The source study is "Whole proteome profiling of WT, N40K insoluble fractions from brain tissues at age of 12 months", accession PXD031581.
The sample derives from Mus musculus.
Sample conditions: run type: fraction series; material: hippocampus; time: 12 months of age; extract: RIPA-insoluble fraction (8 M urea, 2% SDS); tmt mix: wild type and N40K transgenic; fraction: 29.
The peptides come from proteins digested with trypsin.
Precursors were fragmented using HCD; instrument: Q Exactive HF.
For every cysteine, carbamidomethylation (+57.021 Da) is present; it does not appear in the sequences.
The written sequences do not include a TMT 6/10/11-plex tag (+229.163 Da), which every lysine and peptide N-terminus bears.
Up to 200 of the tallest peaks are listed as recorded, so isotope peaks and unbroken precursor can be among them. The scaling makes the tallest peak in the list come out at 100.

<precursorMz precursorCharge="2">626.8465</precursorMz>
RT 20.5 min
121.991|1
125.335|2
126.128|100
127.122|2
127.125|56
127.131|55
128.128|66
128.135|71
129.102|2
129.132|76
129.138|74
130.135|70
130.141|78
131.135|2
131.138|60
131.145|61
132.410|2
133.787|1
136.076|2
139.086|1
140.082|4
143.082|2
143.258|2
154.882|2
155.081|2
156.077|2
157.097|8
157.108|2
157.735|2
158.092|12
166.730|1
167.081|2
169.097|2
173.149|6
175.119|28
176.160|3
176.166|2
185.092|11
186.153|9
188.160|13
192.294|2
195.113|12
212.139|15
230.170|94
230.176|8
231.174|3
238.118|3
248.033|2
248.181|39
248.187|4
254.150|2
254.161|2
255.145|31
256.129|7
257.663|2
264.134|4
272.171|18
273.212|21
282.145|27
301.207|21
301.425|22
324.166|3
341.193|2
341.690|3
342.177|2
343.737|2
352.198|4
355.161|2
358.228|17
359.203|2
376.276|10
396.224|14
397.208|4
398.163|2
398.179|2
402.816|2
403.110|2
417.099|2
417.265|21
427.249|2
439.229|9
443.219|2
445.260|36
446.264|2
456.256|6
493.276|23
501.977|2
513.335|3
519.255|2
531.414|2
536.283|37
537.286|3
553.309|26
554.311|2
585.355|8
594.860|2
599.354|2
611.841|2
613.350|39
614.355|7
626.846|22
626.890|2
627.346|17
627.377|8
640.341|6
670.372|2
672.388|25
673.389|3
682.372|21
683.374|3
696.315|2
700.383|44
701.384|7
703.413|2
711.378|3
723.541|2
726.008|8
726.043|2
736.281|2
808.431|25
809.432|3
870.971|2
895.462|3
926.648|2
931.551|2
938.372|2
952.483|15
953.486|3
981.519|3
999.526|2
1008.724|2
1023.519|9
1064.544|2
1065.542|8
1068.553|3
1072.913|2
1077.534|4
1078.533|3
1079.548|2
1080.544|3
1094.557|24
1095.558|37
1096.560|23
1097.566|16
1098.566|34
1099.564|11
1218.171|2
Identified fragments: y1 (175.119); y2 (272.171); y3 (359.203); y4 (456.256); y5 (553.309); y6 (640.341); y7 (711.378); y8 (808.431); y9 (895.462); y10 (952.483); b1 (301.207); b2 (358.228); b3 (445.260); b5 (613.350); b6 (700.383); b9 (981.519); y1-H2O (157.108); y1-NH3 (158.092); y2-H2O (254.161); y2-NH3 (255.145); y3-H2O (341.193); y3-NH3 (342.177); y4-NH3 (439.229); y5-NH3 (536.283); b3-H2O (427.249); b6-H2O (682.372); a1 (273.212); a3 (417.265); a5 (585.355); a6 (672.388); p++ (626.846); int SP-CO (157.097); int SP-H2O (167.081); int PA (169.097); int SP (185.092); int PP (195.113); int SPA-H2O (238.118); int SPA (256.129); int SPP-H2O (264.134); int SPP (282.145); intact tag (230.170); tag reporter (126.128); tag reporter (127.122); tag reporter (127.125); tag reporter (127.131); tag reporter (128.128); tag reporter (128.135); tag reporter (129.132); tag reporter (129.138); tag reporter (130.135); tag reporter (130.141); tag reporter (131.135); tag reporter (131.138); tag reporter (131.145); intact tag 13C (231.174); b3 13C (446.264); y5-NH3 13C (537.286); y5 13C (554.311); b5 13C (614.355); p++ 13C (627.346); a6 13C (673.389); b6-H2O 13C (683.374); b6 13C (701.384); y8 13C (809.432); y10 13C (953.486)
Peptide candidates:
#1 AGSPASPPSPR	99%
Modified residues: only the fixed ones
Elemental formula: C51[13C]4H90N15[15N]O17
Calculated mass: 1251.6774 Da
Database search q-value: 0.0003
Taxon: Mus musculus